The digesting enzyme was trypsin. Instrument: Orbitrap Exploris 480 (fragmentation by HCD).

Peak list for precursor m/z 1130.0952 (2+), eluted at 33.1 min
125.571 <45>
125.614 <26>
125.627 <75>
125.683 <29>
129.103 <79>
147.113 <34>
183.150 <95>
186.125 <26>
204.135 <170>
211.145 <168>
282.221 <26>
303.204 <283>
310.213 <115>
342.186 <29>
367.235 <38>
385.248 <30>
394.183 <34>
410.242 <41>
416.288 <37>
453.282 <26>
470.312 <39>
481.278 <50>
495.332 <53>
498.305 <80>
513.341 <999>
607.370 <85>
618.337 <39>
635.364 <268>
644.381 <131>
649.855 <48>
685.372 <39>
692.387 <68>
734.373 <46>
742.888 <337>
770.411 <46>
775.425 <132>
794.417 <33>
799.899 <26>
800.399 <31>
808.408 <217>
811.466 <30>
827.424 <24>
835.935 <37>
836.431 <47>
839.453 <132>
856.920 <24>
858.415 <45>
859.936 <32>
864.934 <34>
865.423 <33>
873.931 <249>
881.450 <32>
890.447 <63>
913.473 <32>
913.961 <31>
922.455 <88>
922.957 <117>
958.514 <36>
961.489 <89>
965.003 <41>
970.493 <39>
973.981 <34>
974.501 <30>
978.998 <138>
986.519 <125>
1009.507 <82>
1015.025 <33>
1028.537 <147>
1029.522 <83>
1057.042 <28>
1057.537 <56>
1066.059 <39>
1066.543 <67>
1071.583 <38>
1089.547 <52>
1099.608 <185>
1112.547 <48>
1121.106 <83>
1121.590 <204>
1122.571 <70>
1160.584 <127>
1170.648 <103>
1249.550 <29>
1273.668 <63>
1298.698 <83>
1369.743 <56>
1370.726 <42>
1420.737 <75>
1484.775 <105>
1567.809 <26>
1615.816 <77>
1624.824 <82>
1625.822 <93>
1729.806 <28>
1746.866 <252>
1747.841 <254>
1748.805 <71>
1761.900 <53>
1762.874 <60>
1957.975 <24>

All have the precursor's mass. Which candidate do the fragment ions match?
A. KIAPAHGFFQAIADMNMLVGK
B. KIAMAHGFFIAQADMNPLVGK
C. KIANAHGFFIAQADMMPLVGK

C. Matches (b and y ions) = 13 for A, 14 for B and 41 for C.

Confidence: 0.99
Ions assigned: 147.113 = y1, 204.135 = y2, 303.204 = y3, 416.288 = y4, 513.341 = y5, 644.381 = y6, 775.425 = y7, 890.447 = y8, 961.489 = y9, 1089.547 = y10, 1160.584 = y11, 1273.668 = y12, 1420.737 = y13, 1567.809 = y14, 1624.824 = y15, 1761.900 = y16, 881.450 = y16++, 973.981 = y18++, 1009.507 = y19++, 1066.059 = y20++, 498.305 = b5, 635.364 = b6, 692.387 = b7, 839.453 = b8, 986.519 = b9, 1099.608 = b10, 1170.648 = b11, 1298.698 = b12, 649.855 = b12++, 1369.743 = b13, 685.372 = b13++, 1484.775 = b14, 742.888 = b14++, 1615.816 = b15, 808.408 = b15++, 1746.866 = b16, 873.931 = b16++, 922.455 = b17++, 978.998 = b18++, 1028.537 = b19++, 1057.042 = b20++, 129.103 = y1-H2O, 186.125 = y2-H2O, 1057.537 = y20-NH3++, 410.242 = b4-NH3, 481.278 = b5-NH3, 618.337 = b6-NH3, 734.373 = b14-NH3++, 799.899 = b15-NH3++, 865.423 = b16-NH3++, 970.493 = b18-NH3++, 470.312 = a5, 607.370 = a6, 1121.590 = parent-NH3++, 183.150 = internal PL-CO, 211.145 = internal PL, 310.213 = internal PLV, 342.186 = internal MPL, 367.235 = internal PLVG, 394.183 = internal ANAH, 800.399 = b15-NH3++ 13C, 922.957 = b17++ 13C, 1625.822 = y15 13C